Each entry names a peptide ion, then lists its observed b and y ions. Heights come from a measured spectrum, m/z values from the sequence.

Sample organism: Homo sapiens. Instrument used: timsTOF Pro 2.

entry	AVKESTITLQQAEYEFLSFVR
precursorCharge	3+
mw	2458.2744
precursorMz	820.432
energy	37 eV
m/z        norm. int. assignment
274.19     0.46       y2
299.21     0.37       b3
415.73     0.14       b8 2+
421.26     0.32       y3
428.25     0.34       b4
508.29     1.00       y4
515.28     0.38       b5
536.31     0.36       b10 2+
600.34     0.80       b11 2+
616.33     0.43       b6
621.37     0.79       y5
635.85     0.14       b12 2+
700.38     0.14       b13 2+
729.41     0.95       b7
768.44     0.54       y6
830.46     0.66       b8
846.43     0.38       b15 2+
897.48     0.93       y7
943.55     0.29       b9
1060.55    0.75       y8
1071.60    0.13       b10
1143.09    0.57       b20 2+
1189.59    0.66       y9
1260.63    0.45       y10
1388.68    0.34       y11

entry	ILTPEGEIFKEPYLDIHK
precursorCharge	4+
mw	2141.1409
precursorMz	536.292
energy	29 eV
m/z        norm. int. assignment
227.18     1.00       b2
284.17     0.27       y2
397.26     1.00       y3
571.81     0.52       y9 2+
625.37     0.15       y5
885.48     0.54       y7

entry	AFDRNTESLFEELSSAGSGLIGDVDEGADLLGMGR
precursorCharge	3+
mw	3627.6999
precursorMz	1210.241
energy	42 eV
m/z        norm. int. assignment
363.18     0.14       y3
646.37     0.70       y6
702.82     0.34       y14 2+
759.37     0.17       y15 2+
761.40     0.14       y7
863.90     0.47       b15 2+
889.46     0.34       y9
916.45     1.00       y19 2+
927.93     0.38       b17 2+
995.48     0.32       y21 2+
1018.50    0.20       y10
1034.49    0.14       b9
1039.00    0.45       y22 2+
1056.50    0.61       b20 2+
1133.53    0.29       y11
1141.55    0.55       b22 2+
1199.06    0.16       b23 2+
1347.62    0.46       y13
1404.64    0.30       y14
1552.73    0.26       b13

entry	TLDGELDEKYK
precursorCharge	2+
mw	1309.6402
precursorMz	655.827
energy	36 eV
m/z        norm. int. assignment
310.18     0.76       y2
330.17     0.62       b3
438.27     0.76       y3
567.31     0.31       y4
682.34     0.14       y5
795.42     0.15       y6
924.47     0.28       y7
981.49     0.64       y8
1096.52    1.00       y9

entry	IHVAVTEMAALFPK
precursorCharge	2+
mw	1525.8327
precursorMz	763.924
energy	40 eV
m/z        norm. int. assignment
244.17     1.00       y2
251.15     0.36       b2
350.22     0.78       b3
391.23     0.75       y3
421.26     0.30       b4
504.32     0.17       y4
520.32     0.72       b5
575.36     0.87       y5
621.37     0.32       b6
646.39     0.72       y6
750.41     0.59       b7
777.43     0.84       y7
881.45     0.16       b8
952.49     0.14       b9
1007.52    0.38       y9
1023.53    0.49       b10
1106.59    0.38       y10
1136.61    0.65       b11
1177.63    0.17       y11
1276.70    0.16       y12
1283.68    0.96       b12

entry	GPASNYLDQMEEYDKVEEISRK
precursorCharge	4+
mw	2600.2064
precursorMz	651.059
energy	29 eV
m/z        norm. int. assignment
381.21     0.10       y6 2+
390.25     0.33       y3
427.19     0.22       b5
494.79     0.09       y8 2+
503.33     0.34       y4
552.31     0.42       y9 2+
590.26     0.09       b6
632.37     0.44       y5
633.84     0.45       y10 2+
698.36     1.00       y11 2+
703.34     0.69       b7
761.42     0.99       y6
762.88     0.80       y12 2+
818.37     0.31       b8
828.40     0.09       y13 2+
860.48     0.23       y7
946.43     0.09       b9
949.94     0.49       y15 2+
988.58     0.08       y8
1006.49    0.32       y16 2+
1077.47    0.44       b10
1103.61    0.18       y9
1206.51    0.19       b11
1395.71    0.08       y11
1613.64    0.09       b14

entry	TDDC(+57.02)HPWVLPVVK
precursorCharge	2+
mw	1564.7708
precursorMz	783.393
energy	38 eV
m/z        norm. int. assignment
246.18     0.33       y2
332.11     0.43       b3
345.25     0.33       y3
442.30     1.00       y4
492.14     0.18       b4
555.39     0.51       y5
629.20     0.32       b5
654.45     0.18       y6
726.25     0.44       b6
840.53     0.24       y7
912.33     0.14       b7
937.59     0.57       y8
1011.40    0.40       b8
1074.65    0.14       y9
1124.48    0.53       b9
1320.60    0.33       b11
1419.67    0.08       b12

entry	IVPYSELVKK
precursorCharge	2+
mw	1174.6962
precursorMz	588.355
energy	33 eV
m/z        norm. int. assignment
487.36     0.56       y4
616.40     0.60       y5
689.35     0.58       b6
703.43     1.00       y6
866.50     0.96       y7
963.55     0.84       y8
1062.62    0.92       y9

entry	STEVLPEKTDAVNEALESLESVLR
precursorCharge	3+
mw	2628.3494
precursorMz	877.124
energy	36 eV
m/z        norm. int. assignment
318.13     1.00       b3
417.20     0.82       b4
474.30     0.35       y4
603.35     0.37       y5
627.33     0.39       b6
803.46     0.52       y7
932.50     0.16       y8
1045.59    0.35       y9
1050.54    0.71       y19 2+

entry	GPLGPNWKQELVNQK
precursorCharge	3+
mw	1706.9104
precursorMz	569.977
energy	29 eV
m/z        norm. int. assignment
389.21     0.50       y3
422.24     1.00       b5
488.28     0.44       y4
601.37     0.85       y5
610.82     0.45       b11 2+
720.88     0.70       y12 2+
730.41     0.65       y6
858.47     0.32       y7
1220.64    0.13       b11

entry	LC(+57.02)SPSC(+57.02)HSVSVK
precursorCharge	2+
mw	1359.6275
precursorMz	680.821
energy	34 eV
m/z        norm. int. assignment
246.18     0.71       y2
274.12     0.42       b2
333.21     1.00       y3
361.15     0.26       b3
519.31     0.78       y5
656.37     0.63       y6
816.40     0.25       y7
1000.49    0.34       y9
1028.43    0.13       b9
1087.52    0.58       y10
1247.55    0.82       y11

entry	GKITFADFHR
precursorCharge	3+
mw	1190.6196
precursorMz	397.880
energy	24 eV
m/z        norm. int. assignment
156.59     0.10       y2 2+
299.21     0.64       b3
312.18     0.74       y2
323.16     0.68       y5 2+
396.69     0.11       y6 2+
447.22     0.32       y7 2+
459.25     1.00       y3
547.32     0.25       b5
574.27     0.40       y4
618.36     0.34       b6
645.31     0.26       y5
792.38     0.47       y6
880.46     0.40       b8
893.43     0.25       y7